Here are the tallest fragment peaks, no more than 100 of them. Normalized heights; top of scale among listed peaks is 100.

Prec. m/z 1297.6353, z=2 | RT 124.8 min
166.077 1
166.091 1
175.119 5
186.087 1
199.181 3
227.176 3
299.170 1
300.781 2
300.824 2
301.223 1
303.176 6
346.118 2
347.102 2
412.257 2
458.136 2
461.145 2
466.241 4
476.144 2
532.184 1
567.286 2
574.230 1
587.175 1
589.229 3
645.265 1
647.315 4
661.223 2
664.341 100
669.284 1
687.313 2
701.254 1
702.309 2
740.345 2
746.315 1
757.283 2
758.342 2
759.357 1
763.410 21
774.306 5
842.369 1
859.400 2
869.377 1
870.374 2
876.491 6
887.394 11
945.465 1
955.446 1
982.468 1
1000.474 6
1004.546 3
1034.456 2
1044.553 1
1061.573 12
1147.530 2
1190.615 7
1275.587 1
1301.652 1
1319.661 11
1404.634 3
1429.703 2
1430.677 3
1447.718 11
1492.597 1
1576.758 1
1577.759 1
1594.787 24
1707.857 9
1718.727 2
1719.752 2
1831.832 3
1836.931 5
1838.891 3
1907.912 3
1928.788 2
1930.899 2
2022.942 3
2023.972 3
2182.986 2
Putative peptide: LLGQC[Carbamidomethyl]DAEIFQEEGQIVPTYQR
Assignment confidence: 0.99
Alternative assignments: -
PTMs: carbamidomethylation on C5
Share of listed intensity explained: 86%
From protein: Glucokinase regulatory protein (Gckr, Q07071)
Protein positions: 52-73
Neutral mass: 2593.256 Da
Residues whose order the peaks leave open: G3-Q4
Assigned peaks:
ion	m/z
y1+	175.119
int(GQ)	186.087
a2+	199.181
b2+	227.176
int(LGQ)	299.170
y2+	303.176
int(GQC[Carbamidomethyl])	346.118
int(C[Carbamidomethyl]DA)	347.102
b4+	412.257
int(GQC[Carbamidomethyl]D)	461.145
y3+	466.241
int(C[Carbamidomethyl]DAE)	476.144
y4+	567.286
y5-NH3+	647.315
y5+	664.341
b6+	687.313
b7-H2O+	740.345
b7+	758.342
y6+	763.410
a8+	859.400
b8-H2O+	869.377
b8-NH3+	870.374
y7+	876.491
b8+	887.394
y16-H2O++	945.465
b9-H2O+	982.468
b9+	1000.474
y8+	1004.546
y9-NH3+	1044.553
y9+	1061.573
b10+	1147.530
y10+	1190.615
b11+	1275.587
y11-H2O+	1301.652
y11+	1319.661
b12+	1404.634
y12-H2O+	1429.703
y12-NH3+	1430.677
y12+	1447.718
y13-H2O+	1576.758
y13-NH3+	1577.759
y13+	1594.787
y14+	1707.857
b16+	1831.832
y15+	1836.931
y16+	1907.912
b17+	1930.899
y17+	2022.942
y18+	2182.986

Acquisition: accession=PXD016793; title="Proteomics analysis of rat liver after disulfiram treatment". The sample derives from Rattus norvegicus. The sample: strain: Sprague-Dawley; material: liver; treatment: none (standard diet alone); dose: 0 mg/kg body weight; medium: standard diet; time: 12 weeks. Proteins were subjected to digestion with trypsin. Measured on Q Exactive (HCD).